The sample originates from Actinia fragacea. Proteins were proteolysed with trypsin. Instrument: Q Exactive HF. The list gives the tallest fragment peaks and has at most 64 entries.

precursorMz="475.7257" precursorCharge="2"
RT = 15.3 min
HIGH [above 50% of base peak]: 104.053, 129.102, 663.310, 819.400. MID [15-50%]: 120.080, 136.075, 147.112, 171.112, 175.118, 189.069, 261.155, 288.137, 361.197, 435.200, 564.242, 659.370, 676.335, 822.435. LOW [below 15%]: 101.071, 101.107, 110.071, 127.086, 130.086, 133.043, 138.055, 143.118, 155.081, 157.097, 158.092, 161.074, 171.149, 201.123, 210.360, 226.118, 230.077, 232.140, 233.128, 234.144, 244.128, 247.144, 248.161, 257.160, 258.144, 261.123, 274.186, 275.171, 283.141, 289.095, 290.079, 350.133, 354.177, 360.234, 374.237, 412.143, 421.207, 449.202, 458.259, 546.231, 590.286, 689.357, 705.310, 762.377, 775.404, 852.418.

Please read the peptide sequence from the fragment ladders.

Precursor at m/z 475.7257 and 2+, hence neutral mass 949.437 Da.

y series, read from the C-terminus, beginning at water plus a proton (19.018):
y1 147.112: +128.094 = K
y2 275.171: +128.059 = Q
y3 435.200: +160.029 = C(+57.02)
y4 564.242: +129.042 = E
y5 663.310: +99.068 = V
y6 762.377: +99.067 = V
y7 819.400: +57.023 = G
The gap from the last y ion to the whole peptide (MH+) is 131.04, which corresponds to M

With a proton (1.007) as the starting point, the b ladder from the N-terminus reads:
b2 189.069: +188.062 = a gap that may be G + M, or S + T (this step gives no order)
b3 288.137: +99.068 = V

The match is MGVVEC[Carbamidomethyl]QK (calculated mass 949.436 Da).

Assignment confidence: firm
Peak assignments: 101.071 -> Q immonium, 101.107 -> K immonium, 104.053 -> M immonium, 129.102 -> y1-H2O+, 130.086 -> y1-NH3+, 133.043 -> C(cam) immonium, 147.112 -> y1+, 161.074 -> a2+, 189.069 -> b2+, 257.160 -> y2-H2O+, 258.144 -> y2-NH3+, 275.171 -> y2+, 288.137 -> b3+, 435.200 -> y3+, 546.231 -> y4-H2O+, 564.242 -> y4+, 663.310 -> y5+, 762.377 -> y6+, 819.400 -> y7+